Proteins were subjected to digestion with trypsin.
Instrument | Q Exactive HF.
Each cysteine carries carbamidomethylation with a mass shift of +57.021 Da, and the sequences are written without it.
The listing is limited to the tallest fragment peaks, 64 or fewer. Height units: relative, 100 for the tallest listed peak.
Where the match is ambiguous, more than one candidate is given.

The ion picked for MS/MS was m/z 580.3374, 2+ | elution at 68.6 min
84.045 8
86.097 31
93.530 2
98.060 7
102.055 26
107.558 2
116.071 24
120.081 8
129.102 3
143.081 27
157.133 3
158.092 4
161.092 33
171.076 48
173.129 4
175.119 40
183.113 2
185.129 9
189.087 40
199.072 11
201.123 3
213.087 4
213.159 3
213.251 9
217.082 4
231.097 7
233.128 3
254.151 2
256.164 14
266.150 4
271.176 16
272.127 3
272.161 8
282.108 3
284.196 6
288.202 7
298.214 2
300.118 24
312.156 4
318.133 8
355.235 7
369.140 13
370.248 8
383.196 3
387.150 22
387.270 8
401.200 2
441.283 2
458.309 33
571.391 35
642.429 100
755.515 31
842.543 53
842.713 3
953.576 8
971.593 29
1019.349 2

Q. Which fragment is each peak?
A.
y1	175.119
y2	288.202
y3	387.270
y4	458.309
y5	571.391
y6	642.429
y7	755.515
y8	842.543
y9	971.593
b2	189.087
b3	318.133
y1-NH3	158.092
y2-NH3	271.176
y3-NH3	370.248
y4-NH3	441.283
y9-H2O	953.576
b2-H2O	171.076
b3-H2O	300.118
b4-H2O	387.150
a2	161.092
internal IA-CO	157.133
internal SI-CO	173.129
internal SI-H2O	183.113
internal IA	185.129
internal ES-H2O	199.072
internal SI	201.123
internal TE-H2O	213.087
internal VL	213.159
internal ES	217.082
internal TE	231.097
internal SIA-H2O	254.151
internal ALA	256.164
internal SIA	272.161
internal LAV	284.196
internal IAL	298.214
internal ALAV	355.235
internal ESIA	401.200
imm E-H2O	84.045
imm L/I	86.097
imm E	102.055

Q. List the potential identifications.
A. STESIALAVLR - very high, 99%